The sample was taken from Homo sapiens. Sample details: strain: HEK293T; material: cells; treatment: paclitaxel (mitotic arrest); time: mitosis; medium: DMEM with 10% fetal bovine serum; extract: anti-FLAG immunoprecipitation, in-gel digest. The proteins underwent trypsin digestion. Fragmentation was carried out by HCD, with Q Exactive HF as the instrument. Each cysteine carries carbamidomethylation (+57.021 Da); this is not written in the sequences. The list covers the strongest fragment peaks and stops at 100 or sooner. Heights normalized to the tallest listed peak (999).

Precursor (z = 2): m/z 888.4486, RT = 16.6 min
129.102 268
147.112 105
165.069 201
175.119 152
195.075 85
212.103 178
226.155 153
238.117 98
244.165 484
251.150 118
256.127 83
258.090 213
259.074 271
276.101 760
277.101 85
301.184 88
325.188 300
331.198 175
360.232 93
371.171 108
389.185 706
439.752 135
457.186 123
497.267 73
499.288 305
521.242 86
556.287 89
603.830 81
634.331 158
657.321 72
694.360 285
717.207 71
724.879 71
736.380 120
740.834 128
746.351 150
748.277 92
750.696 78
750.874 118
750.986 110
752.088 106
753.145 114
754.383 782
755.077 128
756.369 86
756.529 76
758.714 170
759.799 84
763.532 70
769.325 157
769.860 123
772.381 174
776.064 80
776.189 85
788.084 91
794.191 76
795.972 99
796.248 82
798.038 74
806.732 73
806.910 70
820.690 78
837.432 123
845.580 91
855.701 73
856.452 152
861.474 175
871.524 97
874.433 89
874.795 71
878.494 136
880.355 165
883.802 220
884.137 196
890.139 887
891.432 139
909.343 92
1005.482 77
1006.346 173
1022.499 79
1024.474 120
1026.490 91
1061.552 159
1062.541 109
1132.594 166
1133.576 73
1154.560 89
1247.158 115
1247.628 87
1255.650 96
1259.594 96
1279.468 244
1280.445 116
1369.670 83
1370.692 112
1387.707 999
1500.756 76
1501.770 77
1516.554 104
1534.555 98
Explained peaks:
* 147.112 = y1 +K
* 556.287 = y5
* 657.321 = y6 +T
* 754.383 = y7 +P
* 891.432 = y8 +H
* 1061.552 = y10 +GL
* 1132.594 = y11 +A
* 1387.707 = y14 +PSA
* 694.360 = y14²⁺
* 276.101 = b2 +M[+15.9949]Q
* 389.185 = b3 +L
* 772.381 = b8
* 1022.499 = b10 +LH
* 129.102 = y1-H2O
* 736.380 = y7-H2O
* 874.433 = y8-NH3
* 1370.692 = y14-NH3
* 212.103 = b2-CH4SO
* 258.090 = b2-H2O
* 259.074 = b2-NH3
* 325.188 = b3-CH4SO
* 371.171 = b3-H2O
* 1005.482 = b10-NH3
* 856.452 = p-CH4SO²⁺
* 238.117 = int(PSA-H2O)
* 256.127 = int(PSA)
Top candidate: M[+15.9949]QLPSAAGLHPTGHQSK
Estimated confidence: very high, 99%
Competing matches: -
Molecular formula: C75H122N24O24S
Calculated monoisotopic mass: 1774.8785 Da
Precursor error: +2.4 ppm
Bonds covered: 10 of 16
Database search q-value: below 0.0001
Neutral mass: 1774.883 Da